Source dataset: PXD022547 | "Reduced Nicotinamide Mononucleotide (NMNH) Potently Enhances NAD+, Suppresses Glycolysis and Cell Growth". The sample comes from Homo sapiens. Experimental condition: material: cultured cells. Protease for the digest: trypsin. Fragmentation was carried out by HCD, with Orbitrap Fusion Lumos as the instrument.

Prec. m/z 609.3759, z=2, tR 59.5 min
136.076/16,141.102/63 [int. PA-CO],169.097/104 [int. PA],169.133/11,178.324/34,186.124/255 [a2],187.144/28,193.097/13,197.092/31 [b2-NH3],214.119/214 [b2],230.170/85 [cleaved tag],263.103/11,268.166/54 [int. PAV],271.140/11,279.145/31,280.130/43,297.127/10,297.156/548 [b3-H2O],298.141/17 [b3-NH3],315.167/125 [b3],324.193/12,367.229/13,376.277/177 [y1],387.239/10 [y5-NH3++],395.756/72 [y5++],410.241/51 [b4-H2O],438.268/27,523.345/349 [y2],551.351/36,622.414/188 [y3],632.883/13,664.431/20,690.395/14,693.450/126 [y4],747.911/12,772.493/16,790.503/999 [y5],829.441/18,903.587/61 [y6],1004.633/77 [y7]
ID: NVTLPAVFK[TMT6plex] (0.99)
Mods: a TMT 6/10/11-plex tag on K9 | Calculated monoisotopic mass: 1216.7382 Da | Intensity explained: 90% | Bond coverage: 7 of 8 | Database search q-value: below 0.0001 | Source protein: Large ribosomal subunit protein uL4 (RPL4, P36578)